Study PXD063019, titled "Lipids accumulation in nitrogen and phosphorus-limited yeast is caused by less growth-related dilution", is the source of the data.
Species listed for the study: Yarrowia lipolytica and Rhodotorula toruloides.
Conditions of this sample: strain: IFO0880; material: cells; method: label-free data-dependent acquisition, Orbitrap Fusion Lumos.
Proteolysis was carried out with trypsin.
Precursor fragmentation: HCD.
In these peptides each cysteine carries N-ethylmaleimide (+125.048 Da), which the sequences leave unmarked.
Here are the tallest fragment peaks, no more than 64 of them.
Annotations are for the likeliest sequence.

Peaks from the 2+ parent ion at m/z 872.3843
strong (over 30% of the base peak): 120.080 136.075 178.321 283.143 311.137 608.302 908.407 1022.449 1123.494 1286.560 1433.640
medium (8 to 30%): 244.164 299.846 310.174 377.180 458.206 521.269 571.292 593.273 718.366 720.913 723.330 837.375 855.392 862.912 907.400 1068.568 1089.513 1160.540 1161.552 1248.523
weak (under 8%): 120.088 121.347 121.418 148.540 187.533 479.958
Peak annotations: y(2) +YK (310.174), y(4) +PN (521.269), y(5) +S (608.302), y(6) +D (723.330), y(7) +N (837.375), y(8) +A (908.407), y(9) +N (1022.449), y(10) +T (1123.494), y(11) +Y (1286.560), y(12) +F (1433.640), b(2) +FY (311.137), b(3) +F (458.206), b(7) (907.400), a(2) (283.143), immonium F (120.080), immonium Y (136.075)
Likeliest peptide: FYFYTNANDSPNYK, probability 0.99
Modifications: none; Monoisotopic mass: 1742.7577 Da; Mass error: -2.1 ppm; Share of listed intensity explained: 74%; Bonds covered: 10 of 13; Observed mass: 1742.754 Da